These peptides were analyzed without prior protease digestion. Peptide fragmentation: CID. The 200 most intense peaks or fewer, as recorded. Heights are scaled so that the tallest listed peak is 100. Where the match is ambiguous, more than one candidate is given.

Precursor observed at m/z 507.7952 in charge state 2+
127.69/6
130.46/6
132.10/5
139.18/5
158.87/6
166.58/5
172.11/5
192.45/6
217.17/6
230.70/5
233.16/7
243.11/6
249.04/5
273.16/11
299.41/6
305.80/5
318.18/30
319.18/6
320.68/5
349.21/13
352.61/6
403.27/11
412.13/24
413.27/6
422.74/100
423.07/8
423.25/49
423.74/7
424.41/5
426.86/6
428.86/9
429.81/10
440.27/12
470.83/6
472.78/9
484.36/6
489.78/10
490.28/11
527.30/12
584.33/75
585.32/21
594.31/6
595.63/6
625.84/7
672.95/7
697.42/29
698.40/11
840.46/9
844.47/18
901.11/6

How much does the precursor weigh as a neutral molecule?
1013.576 Da, which is the difference m/z − 1.00728 multiplied by 2.

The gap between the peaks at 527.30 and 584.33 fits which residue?
The observed gap, 57.03, agrees with the residue mass of glycine (G), 57.02.

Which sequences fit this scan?
AVFIGSHKR
Confidence: 99%

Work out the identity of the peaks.
318.18 [b3], 319.18 [b3 M+1], 349.21 [y6^2], 422.74 [y7^2], 423.25 [y7^2 M+1], 423.74 [y7^2 M+2], 440.27 [y3], 527.30 [y4], 584.33 [y5], 697.42 [y6], 840.46 [b8], 844.47 [y7]

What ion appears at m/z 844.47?
The ion at m/z 844.47 is y7, corresponding to the last 7 residues (FIGSHKR), charge 1+.

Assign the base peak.
That peak, m/z 422.74, is y7^2: the last 7 residues (FIGSHKR), charge 2+.